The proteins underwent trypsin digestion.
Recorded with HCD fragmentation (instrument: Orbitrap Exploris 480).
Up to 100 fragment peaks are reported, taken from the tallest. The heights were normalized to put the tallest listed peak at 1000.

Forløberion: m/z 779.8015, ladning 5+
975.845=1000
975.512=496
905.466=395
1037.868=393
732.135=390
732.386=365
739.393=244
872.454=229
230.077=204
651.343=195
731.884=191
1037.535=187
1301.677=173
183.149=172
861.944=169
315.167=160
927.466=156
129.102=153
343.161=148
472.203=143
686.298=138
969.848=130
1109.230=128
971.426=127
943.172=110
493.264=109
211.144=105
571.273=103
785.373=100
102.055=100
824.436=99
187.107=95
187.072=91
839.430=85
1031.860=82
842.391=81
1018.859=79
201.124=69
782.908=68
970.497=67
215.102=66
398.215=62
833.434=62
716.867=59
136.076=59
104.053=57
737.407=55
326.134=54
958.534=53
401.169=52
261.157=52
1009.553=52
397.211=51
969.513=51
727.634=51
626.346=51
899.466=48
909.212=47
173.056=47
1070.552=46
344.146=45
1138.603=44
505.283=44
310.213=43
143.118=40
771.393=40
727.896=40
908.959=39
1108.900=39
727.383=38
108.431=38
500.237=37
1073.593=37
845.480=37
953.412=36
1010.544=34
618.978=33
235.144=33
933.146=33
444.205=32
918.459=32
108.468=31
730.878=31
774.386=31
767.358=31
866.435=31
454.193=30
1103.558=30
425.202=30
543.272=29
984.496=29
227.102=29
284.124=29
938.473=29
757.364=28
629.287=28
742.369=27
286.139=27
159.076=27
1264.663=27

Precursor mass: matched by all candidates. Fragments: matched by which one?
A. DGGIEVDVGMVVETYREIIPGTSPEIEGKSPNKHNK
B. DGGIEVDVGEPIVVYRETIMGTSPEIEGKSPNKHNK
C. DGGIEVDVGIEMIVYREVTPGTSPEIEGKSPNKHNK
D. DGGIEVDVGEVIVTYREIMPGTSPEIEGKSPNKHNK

Selected: B, DGGIEVDVGEPIVVYRETIMGTSPEIEGKSPNKHNK. Matches among the b and y ions: 24 for A, 31 for B, 26 for C and 26 for D.

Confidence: 99%
Annotation: y26^3+i (975.845), y26^3 (975.512), y24^3 (905.466), y28^3+i (1037.868), y13^2 (739.393), y23^3 (872.454), b3 (230.077), y28^3 (1037.535), int PI-28 (183.149), y16^2 (861.944), a4 (315.167), y17^2 (927.466), y1-18 (129.102), b4 (343.161), b5 (472.203), b7 (686.298), y30^3+i (1109.230), b10 (971.426), y25^3 (943.172), y13^3 (493.264), int PI (211.144), b6 (571.273), b8 (785.373), imm E (102.055), y7 (824.436), int VD-28 (187.107), int GE (187.072), y22^3 (839.430), b9 (842.391), y14^2 (782.908), int VD (215.102), y3 (398.215), y15^2 (833.434), imm Y (136.076), imm M (104.053), y6 (737.407), int EVD-18 (326.134), int DVGE (401.169), y2 (261.157), y9 (1009.553), int GEPI (397.211), y11^2 (626.346), b2 (173.056), y29^3 (1070.552), int EVD (344.146), y10 (1138.603), y9^2 (505.283), int PIV (310.213), y30^3 (1108.900), b10-18 (953.412), y17-18^2 (918.459), y13-17^2 (730.878), y14-17^2 (774.386), b8-18 (767.358), b5-18 (454.193), int EP (227.102), int GEP (284.124), int VGE (286.139), int GT (159.076)